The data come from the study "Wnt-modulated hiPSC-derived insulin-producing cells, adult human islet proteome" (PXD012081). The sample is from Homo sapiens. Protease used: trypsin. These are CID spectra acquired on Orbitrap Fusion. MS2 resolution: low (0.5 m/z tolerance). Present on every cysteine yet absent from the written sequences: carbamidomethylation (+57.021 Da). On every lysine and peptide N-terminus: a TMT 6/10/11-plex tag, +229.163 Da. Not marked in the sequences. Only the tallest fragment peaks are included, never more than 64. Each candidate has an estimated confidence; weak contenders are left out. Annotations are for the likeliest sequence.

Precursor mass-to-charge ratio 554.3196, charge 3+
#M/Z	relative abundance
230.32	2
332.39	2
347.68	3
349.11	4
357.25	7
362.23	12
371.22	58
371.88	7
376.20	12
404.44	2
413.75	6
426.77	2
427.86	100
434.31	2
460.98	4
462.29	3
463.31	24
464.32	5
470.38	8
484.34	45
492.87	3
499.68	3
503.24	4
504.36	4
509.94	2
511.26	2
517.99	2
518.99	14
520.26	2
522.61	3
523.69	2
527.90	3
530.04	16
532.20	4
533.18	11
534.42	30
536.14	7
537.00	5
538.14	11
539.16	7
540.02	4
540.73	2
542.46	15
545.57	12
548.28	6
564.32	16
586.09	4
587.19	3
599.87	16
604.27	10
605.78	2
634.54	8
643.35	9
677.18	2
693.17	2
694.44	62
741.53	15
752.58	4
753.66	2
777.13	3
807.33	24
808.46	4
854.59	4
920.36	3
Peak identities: 463.31 (y2 +SK), 534.42 (y3 +A), 694.44 (y4 +C), 807.33 (y5 +L), 460.98 (y6²⁺ +L), 503.24 (b3 +SSV), 604.27 (b4 +T), 741.53 (b5 +H), 371.22 (b5²⁺), 854.59 (b6 +L), 427.86 (b6²⁺), 484.34 (b7²⁺ +L), 564.32 (b8²⁺ +C), 599.87 (b9²⁺ +A), 643.35 (b10²⁺ +S), 362.23 (b5-H2O²⁺), 634.54 (b10-H2O²⁺), 376.20 (y1 or a2), 464.32 (y2 13C), 808.46 (y5 13C)
Likeliest peptide: SSVTHLLCASK
Conf.: almost certain
Alternative assignments: nothing close
Mods: only the fixed ones
Chemical formula: C66[13C]8H127N17[15N]2O21S
Monoisotopic mass: 1659.9384 Da
Mass error: -0.8 ppm
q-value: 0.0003
Source protein: Sodium-coupled neutral amino acid symporter 2 (SLC38A2, Q96QD8)
Measured neutral mass: 1659.937 Da
Order taken from the database: S1-V3